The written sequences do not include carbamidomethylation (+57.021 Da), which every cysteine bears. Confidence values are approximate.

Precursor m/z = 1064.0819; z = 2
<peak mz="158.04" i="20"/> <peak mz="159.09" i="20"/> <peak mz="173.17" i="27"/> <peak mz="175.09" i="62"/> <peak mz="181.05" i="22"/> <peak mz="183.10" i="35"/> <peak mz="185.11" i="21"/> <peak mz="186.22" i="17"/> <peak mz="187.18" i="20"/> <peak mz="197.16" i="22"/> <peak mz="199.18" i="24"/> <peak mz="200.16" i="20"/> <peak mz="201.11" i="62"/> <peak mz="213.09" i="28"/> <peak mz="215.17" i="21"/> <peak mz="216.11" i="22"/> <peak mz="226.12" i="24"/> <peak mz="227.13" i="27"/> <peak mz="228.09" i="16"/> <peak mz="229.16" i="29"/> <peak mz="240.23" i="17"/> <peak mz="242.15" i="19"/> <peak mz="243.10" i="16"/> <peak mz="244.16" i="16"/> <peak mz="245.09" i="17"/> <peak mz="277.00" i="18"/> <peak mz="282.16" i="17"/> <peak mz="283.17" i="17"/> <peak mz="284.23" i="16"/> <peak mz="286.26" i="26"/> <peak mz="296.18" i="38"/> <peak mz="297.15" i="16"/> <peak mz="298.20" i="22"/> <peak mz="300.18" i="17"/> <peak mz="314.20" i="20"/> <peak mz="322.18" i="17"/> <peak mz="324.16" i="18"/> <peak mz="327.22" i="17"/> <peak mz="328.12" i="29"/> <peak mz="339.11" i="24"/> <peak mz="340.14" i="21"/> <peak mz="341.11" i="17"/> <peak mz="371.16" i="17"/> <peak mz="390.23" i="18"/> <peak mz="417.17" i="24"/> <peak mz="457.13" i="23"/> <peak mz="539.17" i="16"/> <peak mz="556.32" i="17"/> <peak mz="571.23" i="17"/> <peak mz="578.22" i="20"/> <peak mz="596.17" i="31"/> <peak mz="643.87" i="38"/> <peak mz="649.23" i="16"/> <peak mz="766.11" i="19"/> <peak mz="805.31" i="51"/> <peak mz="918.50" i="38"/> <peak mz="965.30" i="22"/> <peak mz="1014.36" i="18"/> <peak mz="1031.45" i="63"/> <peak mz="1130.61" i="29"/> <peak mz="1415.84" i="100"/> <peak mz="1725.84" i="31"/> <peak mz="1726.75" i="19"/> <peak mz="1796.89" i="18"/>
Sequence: VTIAPDDERVLLGVAGFQAR
Conf.: confident
Modifications: none
Elemental formula: C94H155N27O29
Monoisotopic mass: 2126.1484 Da
Mass error: +0.4 ppm
Bonds covered: 12 of 19
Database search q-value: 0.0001
Protein's organism: Escherichia coli
Neutral mass: 2126.149 Da
Residues the ladder does not order: V1-T2, A4-D6, G13-V14, G16-A19
Ion assignments: {"y1-NH3": 158.04, "a2": 173.17, "y1": 175.09, "b2-H2O": 183.10, "b2": 201.11, "y2-NH3": 229.16, "a3": 286.26, "b3-H2O": 296.18, "b3": 314.20, "y5": 578.22, "y12^2": 643.87, "y6": 649.23, "y14^2": 766.11, "y8": 805.31, "y9": 918.50, "y10": 1031.45, "y11": 1130.61, "y13": 1415.84, "y17-NH3": 1796.89}

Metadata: The biological material was derived from Escherichia coli. Digestion enzyme: trypsin. Instrument | Orbitrap Fusion Lumos. Fragment tolerance: 0.5 m/z.